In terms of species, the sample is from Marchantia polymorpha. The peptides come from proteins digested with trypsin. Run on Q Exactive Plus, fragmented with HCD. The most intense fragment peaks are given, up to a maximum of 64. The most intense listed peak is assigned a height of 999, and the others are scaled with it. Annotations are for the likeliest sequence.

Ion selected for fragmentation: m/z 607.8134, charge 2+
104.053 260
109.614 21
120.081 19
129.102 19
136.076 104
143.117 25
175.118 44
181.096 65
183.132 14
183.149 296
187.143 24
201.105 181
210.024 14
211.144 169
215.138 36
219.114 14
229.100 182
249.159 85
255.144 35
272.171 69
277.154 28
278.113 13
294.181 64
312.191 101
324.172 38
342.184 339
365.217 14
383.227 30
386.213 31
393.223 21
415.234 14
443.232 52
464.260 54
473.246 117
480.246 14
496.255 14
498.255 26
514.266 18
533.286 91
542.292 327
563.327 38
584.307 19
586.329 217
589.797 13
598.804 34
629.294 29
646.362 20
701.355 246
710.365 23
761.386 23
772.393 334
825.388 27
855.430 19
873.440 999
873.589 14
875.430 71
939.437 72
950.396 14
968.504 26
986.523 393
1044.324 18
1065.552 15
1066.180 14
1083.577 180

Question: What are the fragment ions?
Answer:
175.118 → y1 +R
272.171 → y2 +P
386.213 → y3 +N
473.246 → y4 +S
586.329 → y5 +L
701.355 → y6 +D
772.393 → y7 +A
873.440 → y8 +T
986.523 → y9 +I
1083.577 → y10 +P
542.292 → y10++
229.100 → b2 +MP
342.184 → b3 +I
443.232 → b4 +T
514.266 → b5 +A
629.294 → b6 +D
255.144 → y2-NH3
855.430 → y8-H2O
968.504 → y9-H2O
533.286 → y10-H2O++
324.172 → b3-H2O
496.255 → b5-H2O
201.105 → a2
415.234 → a4
598.804 → precursor-H2O++
183.149 → int. PI-CO
187.143 → int. IT-CO
211.144 → int. PI
215.138 → int. IT
294.181 → int. PIT-H2O
312.191 → int. PIT
383.227 → int. PITA
498.255 → int. PITAD
104.053 → imm(M)

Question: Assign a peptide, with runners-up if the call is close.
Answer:
1. MPITADLSNPR (99%)
Likely interfering peptide: LYNDM(ox)VAAFR, 2+, precursor 608.29. Ions: b2 277.154, y3 393.223, y4 464.260, y5 563.327, y6 710.365, y7 825.388, y8 939.437